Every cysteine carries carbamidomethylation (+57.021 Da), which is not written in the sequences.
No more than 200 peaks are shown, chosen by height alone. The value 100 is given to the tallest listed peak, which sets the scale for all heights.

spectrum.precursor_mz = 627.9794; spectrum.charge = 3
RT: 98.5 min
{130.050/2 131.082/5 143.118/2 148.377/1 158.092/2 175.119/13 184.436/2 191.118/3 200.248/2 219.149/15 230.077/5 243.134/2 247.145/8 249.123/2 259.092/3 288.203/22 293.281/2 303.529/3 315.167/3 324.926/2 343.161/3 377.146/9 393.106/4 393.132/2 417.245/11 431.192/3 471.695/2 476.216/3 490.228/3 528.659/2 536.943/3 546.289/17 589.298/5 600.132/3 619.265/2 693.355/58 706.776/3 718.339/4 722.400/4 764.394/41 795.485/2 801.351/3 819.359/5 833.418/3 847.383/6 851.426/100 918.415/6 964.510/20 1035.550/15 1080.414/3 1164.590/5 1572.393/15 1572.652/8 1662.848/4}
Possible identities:
#1 VFGGDLEEALSAFEELR | high, 99%
Modifications: none
Error: +0.4 ppm
Intensity explained: 79%
Bonds covered: 13 of 16
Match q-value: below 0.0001
Protein match: TLC domain-containing protein (A0A3Q0KQN8)
Residues: 2-18
Peak assignments: 175.119: y1, 288.203: y2, 417.245: y3, 546.289: y4, 693.355: y5, 764.394: y6, 851.426: y7, 964.510: y8, 1035.550: y9, 1164.590: y10, 247.145: b2, 476.216: b5, 589.298: b6, 718.339: b7, 847.383: b8, 918.415: b9, 158.092: y1-NH3, 833.418: y7-H2O, 219.149: a2, 230.077: int. GGD, 243.134: int. LE, 259.092: int. EE, 343.161: int. GGDL, 377.146: int. FGGD

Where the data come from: Organism: Schistosoma mansoni. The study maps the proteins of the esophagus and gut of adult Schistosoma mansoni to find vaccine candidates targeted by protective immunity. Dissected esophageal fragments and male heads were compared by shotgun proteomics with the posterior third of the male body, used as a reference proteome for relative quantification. Conditions of this sample: material: esophageal fragment; time: adult, 45 days after mouse infection. For digestion, trypsin was used.